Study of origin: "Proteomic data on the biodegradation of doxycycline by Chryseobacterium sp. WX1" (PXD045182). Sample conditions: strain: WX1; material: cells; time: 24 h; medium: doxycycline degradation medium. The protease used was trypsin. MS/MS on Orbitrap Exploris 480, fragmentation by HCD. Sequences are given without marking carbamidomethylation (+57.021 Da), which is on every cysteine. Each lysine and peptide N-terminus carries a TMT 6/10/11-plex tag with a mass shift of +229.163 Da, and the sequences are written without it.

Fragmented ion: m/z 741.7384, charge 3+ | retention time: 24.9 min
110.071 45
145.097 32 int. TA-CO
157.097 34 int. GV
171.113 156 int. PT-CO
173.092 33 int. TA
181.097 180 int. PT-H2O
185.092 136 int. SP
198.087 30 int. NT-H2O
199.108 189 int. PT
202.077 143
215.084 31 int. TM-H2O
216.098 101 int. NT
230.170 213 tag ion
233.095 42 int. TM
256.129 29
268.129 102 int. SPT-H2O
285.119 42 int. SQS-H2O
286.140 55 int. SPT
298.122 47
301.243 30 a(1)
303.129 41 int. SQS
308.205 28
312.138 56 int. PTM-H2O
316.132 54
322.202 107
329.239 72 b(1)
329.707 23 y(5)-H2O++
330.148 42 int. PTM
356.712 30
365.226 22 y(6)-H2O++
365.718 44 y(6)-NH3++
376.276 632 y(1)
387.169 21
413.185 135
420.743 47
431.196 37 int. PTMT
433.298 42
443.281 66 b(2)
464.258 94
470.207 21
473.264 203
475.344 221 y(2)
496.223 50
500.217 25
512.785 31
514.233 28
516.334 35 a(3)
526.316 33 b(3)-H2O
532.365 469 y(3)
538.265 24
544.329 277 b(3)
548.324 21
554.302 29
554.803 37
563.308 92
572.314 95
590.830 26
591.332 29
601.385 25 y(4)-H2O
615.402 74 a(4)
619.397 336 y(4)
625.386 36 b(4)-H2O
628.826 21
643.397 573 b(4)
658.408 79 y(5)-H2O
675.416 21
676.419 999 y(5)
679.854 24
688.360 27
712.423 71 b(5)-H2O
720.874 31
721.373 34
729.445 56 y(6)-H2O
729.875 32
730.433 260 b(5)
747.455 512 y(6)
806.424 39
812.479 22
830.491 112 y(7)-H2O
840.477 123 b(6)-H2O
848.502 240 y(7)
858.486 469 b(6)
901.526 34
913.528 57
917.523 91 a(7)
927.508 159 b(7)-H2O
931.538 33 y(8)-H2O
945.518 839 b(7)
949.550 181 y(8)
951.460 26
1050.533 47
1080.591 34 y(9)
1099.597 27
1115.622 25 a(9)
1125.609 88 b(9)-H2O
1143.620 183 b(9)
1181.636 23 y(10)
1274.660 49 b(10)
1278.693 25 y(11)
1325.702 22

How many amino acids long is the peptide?
18 amino acid residues.

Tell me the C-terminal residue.
K, that is, lysine.

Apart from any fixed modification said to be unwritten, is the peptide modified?
No reportable modification.

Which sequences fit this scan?
VNTVSQSPTMTTAGSGVK (secure, 99%)

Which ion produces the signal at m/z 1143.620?
The peak at m/z 1143.620 is b(9): the first 9 residues (VNTVSQSPT), charge 1+.